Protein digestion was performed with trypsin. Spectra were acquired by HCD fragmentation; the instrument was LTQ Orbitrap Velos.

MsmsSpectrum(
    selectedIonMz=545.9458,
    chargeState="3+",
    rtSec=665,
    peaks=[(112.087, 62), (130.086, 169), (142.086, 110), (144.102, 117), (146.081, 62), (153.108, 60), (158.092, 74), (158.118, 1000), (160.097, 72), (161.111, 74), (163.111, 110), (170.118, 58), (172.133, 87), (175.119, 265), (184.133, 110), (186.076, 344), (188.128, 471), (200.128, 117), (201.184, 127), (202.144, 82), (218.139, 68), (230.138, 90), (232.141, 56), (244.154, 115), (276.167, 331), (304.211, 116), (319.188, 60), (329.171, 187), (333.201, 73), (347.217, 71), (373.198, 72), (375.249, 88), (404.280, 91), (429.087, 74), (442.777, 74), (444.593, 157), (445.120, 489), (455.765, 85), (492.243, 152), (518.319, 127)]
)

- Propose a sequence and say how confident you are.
  (itraq8)-VNPEREDSETR - 0.99

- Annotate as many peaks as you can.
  {"112.09": "immonium R-NH3", "158.09": "y1-NH3", "175.12": "y1", "276.17": "y2", "404.28": "b1", "492.24": "y4", "518.32": "b2"}

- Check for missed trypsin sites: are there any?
  The chain stayed uncut after R5, which makes 1.

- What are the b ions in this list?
  b1 and b2.

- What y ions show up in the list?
  y1, y2 and y4.

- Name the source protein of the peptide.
  Transformation/transcription domain-associated protein (Trrap, A0ABK0M266, Rattus norvegicus), residues 200 to 210.